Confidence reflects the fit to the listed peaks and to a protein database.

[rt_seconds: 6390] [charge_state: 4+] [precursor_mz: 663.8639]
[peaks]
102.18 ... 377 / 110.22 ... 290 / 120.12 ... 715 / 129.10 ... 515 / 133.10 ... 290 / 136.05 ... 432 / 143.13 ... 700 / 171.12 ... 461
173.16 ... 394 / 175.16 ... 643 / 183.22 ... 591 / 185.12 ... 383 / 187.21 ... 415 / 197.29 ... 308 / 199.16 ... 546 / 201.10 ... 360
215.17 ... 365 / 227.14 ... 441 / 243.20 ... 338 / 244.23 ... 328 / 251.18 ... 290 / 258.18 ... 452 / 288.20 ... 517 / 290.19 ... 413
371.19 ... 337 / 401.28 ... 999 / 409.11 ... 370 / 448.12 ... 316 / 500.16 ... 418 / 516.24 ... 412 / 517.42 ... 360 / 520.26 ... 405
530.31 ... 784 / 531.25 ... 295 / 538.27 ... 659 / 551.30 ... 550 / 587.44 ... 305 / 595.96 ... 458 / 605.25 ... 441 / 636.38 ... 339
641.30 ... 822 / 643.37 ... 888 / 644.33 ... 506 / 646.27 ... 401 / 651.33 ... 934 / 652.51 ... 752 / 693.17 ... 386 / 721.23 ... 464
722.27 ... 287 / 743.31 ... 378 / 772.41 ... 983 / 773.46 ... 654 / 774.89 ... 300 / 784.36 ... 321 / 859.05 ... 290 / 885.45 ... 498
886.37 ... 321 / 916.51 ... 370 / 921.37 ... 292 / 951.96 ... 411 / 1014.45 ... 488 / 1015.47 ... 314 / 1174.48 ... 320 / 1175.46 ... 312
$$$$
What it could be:
* HITSVLVADGDQLLGVLHMHDLLR | secure, 99%
PTMs: none; Molecular formula: C117H194N34O34S; Theoretical neutral mass: 2651.4217 Da; Matched intensity: 21%; Bond coverage: 12 of 23; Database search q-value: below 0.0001; Precursor neutral mass: 2651.426 Da; Residues whose order the peaks leave open: H1-I2, T3-V5, G10-L17, M19-H20
Annotated peaks: 175.16 = y1; 251.18 = b2; 288.20 = y2; 401.28 = y3; 516.24 = y4; 538.27 = b5; 651.33 = b6; 784.36 = y6; 859.05 = y15++; 916.51 = y16++; 921.37 = y7; 951.96 = y17++

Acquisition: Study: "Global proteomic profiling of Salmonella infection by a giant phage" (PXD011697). Organism(s): Salmonella phage SPN3US. Sample conditions: material: cells; medium: M9CA medium with glucose. The peptides result from digestion with trypsin. These spectra were measured on Orbitrap Fusion Lumos. Expect fragment mass errors of up to 0.5 m/z.